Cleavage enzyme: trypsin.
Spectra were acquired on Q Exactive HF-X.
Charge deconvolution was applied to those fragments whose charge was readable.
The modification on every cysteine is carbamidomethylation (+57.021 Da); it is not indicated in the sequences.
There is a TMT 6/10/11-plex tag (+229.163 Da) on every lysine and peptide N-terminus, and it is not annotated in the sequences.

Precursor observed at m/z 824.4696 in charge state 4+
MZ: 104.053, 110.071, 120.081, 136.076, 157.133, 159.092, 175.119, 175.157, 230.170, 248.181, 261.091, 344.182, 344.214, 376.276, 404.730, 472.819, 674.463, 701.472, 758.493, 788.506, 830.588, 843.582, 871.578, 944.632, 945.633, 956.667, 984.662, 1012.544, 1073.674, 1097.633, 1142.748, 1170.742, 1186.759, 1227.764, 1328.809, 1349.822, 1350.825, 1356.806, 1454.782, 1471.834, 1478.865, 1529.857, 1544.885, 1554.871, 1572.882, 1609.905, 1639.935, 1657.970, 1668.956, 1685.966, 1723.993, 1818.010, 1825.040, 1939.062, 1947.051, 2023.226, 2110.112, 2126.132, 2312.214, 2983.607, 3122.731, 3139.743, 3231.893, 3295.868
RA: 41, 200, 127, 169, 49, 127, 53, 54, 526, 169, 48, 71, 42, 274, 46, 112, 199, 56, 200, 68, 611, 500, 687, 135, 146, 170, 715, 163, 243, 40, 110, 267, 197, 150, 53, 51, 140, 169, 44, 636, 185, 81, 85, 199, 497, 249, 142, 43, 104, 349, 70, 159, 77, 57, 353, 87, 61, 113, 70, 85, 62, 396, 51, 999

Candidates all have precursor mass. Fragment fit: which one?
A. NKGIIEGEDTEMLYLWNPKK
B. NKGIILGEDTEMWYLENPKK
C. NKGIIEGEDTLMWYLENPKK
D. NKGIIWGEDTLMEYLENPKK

The answer is D, NKGIIWGEDTLMEYLENPKK. b and y ion matches: 10 for A, 12 for B, 13 for C and 21 for D.

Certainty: 99%
Peak annotations:
mz,ion
104.053,Imm-M
136.076,Imm-Y
159.092,Imm-W
230.170,cleaved tag
261.091,internal ME
344.214,b1
376.276,y1
472.819,y4++
701.472,b2
758.493,b3
830.588,y3
843.582,a4
871.578,b4
944.632,y4
945.633,y4 isotope
956.667,a5
984.662,b5
1073.674,y5
1142.748,a6
1170.742,b6
1186.759,y6
1227.764,b7
1328.809,a8
1349.822,y7
1356.806,b8
1471.834,b9
1478.865,y8
1544.885,a10
1554.871,b10-H2O
1572.882,b10
1609.905,y9
1657.970,a11
1685.966,b11
1939.062,y12